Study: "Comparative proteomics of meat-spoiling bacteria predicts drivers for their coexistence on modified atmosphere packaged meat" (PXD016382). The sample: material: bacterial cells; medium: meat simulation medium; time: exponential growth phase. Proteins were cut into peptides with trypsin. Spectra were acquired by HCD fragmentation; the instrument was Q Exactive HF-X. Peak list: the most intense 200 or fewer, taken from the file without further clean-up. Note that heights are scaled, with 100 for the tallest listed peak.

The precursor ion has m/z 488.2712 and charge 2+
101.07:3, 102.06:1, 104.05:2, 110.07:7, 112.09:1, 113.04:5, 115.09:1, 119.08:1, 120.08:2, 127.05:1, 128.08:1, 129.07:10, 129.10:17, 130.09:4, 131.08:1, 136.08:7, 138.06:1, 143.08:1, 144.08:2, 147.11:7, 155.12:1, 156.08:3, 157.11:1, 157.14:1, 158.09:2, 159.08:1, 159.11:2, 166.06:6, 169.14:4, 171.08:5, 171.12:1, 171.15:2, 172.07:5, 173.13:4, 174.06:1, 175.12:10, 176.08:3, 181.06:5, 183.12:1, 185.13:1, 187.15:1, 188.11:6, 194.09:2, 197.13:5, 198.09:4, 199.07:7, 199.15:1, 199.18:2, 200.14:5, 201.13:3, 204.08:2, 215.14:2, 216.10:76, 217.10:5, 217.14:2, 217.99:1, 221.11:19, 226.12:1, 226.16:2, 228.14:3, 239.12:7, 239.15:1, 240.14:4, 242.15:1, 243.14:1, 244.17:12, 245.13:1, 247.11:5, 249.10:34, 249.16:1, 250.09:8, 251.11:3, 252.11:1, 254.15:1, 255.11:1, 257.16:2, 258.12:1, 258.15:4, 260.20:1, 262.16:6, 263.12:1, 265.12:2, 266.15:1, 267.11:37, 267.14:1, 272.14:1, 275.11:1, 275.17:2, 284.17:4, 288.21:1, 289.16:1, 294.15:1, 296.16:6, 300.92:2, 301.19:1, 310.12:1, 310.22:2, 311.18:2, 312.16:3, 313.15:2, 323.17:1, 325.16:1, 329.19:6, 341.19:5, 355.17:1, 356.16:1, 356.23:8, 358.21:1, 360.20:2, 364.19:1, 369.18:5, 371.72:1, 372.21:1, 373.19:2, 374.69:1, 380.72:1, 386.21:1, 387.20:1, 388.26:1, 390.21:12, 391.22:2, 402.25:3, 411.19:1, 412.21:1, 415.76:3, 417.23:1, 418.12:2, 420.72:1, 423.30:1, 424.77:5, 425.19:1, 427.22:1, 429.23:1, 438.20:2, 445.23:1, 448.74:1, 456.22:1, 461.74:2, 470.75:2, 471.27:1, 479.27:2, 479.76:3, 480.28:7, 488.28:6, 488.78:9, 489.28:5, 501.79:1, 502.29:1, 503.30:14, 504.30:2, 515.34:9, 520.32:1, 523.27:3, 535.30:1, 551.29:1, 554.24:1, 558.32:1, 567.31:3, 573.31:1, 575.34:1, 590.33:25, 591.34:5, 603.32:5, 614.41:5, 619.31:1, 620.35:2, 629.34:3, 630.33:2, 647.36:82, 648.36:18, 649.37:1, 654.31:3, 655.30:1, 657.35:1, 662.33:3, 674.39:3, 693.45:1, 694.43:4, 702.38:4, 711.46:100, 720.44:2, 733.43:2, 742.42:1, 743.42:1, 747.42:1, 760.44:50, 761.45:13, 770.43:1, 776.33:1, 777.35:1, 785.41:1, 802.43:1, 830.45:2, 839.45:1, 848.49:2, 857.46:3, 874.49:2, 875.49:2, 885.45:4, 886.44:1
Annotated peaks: y1 175.12, y2 262.16, y3 390.21, y4 503.30, y5 590.33, y6 647.36, y7 760.44, y7^2 380.72, y8 874.49, b2 216.10, b3 329.19, b4 386.21, y1-H2O 157.11, y1-NH3 158.09, y2-NH3 245.13, y3-H2O 372.21, y3-NH3 373.19, y5-NH3 573.31, y6-H2O 629.34, y6-NH3 630.33, y7-H2O 742.42, y7-H2O^2 371.72, y8-NH3 857.46, y8-NH3^2 429.23, b2-H2O 198.09, b2-NH3 199.07, b3-H2O 311.18, b3-NH3 312.16, b4-NH3 369.18, b5-NH3 456.22, a2 188.11, a3 301.19, precursor-H2O^2 479.27, precursor-NH3^2 479.76, int(LG) 171.12, int(SI-CO) 173.13, int(SI-H2O) 183.12, int(NL-CO) 200.14, int(SI) 201.13, int(NL) 228.14, int(LGS-H2O) 240.14, int(IQ) 242.15, int(LGS) 258.15, Imm-Q 101.07, Imm-R-NH3 112.09, b2 isotope 217.10, y3 isotope 391.22, y4 isotope 504.30, y5 isotope 591.34, y6 isotope 648.36, y6 2nd isotope 649.37, y7-H2O isotope 743.42, y7 isotope 761.45, y8 isotope 875.49
Peptide matches:
1. TNLGSIQSR - 99%
Mods: none; Explained intensity: 43%; Cleavages seen: 8 of 8; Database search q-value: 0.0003; Protein: Daptomycin-sensing surface protein LiaX (liaX, A0AAW9JQL8); Protein positions: 474-482; Observed mass: 974.528 Da
Another precursor seems to contribute: KQTVYIPK (2+), giving y1 147.11, y2 244.17, b2 257.16, b3 358.21, y4 520.32, b5 620.35, y6 720.44, b6 733.43